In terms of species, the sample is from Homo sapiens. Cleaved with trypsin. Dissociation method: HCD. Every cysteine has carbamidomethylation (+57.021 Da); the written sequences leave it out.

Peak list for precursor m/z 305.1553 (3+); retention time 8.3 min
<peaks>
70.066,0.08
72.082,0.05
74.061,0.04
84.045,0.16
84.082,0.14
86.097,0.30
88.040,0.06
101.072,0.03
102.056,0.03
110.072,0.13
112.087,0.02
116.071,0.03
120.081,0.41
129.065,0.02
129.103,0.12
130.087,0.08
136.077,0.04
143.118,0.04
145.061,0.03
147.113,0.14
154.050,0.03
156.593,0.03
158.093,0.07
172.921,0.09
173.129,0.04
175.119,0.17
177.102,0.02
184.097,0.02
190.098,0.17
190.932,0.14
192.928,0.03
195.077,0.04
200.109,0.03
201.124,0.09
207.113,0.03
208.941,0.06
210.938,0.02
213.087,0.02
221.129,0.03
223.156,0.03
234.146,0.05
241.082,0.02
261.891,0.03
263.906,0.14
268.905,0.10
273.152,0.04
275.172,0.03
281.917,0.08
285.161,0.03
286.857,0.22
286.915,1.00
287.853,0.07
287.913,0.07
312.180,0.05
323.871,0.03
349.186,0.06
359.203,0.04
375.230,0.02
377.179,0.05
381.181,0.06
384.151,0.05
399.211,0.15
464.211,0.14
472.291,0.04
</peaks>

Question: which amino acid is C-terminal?
That is arginine (R).

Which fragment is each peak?
y(1) 175.119
y(2) 312.180
y(2)²⁺ 156.593
y(3) 399.211
y(3)²⁺ 200.109
y(5)²⁺ 285.161
y(1)-NH3 158.093
b(2)-NH3 241.082
b(4)-H2O 384.151
a(1) 101.072
immonium E-H2O 84.045
immonium L/I 86.097
immonium E 102.056
immonium H 110.072
immonium R-NH3 112.087

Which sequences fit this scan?
1. QESGISHR, 0.98

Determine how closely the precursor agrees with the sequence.
The theoretical m/z is 305.1544, which gives an error of +3.0 ppm.